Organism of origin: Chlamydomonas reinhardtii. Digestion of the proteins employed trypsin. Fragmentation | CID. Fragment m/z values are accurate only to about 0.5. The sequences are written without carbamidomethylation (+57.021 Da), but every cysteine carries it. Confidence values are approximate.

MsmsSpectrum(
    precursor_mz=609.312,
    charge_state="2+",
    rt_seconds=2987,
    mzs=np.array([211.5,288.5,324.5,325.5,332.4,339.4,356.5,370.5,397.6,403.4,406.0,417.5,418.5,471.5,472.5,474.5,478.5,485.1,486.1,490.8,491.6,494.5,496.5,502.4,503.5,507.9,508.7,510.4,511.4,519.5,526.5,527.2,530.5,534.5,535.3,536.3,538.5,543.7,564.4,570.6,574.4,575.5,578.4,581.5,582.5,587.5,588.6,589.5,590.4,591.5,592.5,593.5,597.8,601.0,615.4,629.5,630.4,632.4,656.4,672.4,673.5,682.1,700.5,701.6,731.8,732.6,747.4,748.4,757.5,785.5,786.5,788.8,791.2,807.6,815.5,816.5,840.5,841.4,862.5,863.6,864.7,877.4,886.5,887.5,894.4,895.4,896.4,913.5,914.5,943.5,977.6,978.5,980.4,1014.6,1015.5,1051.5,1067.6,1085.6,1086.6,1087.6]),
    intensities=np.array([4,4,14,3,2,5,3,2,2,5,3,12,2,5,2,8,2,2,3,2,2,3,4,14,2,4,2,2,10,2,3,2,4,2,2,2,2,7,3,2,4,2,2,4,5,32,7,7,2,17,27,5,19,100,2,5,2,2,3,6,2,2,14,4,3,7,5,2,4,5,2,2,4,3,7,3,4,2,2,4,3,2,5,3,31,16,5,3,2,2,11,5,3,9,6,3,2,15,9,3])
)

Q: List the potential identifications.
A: PLIFGTGEAGAAN
Estimated probability: 0.99

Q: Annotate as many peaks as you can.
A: 510.4 is b5-H2O, 629.5 is b6, 630.4 is b6 M+1, 747.4 is y9, 748.4 is y9 M+1, 815.5 is b8, 816.5 is b8 M+1, 877.4 is y10-NH3, 886.5 is b9, 887.5 is b9 M+1, 894.4 is y10, 895.4 is y10 M+1, 943.5 is b10, 1014.6 is b11, 1015.5 is b11 M+1, 1067.6 is b12-H2O, 1085.6 is b12, 1086.6 is b12 M+1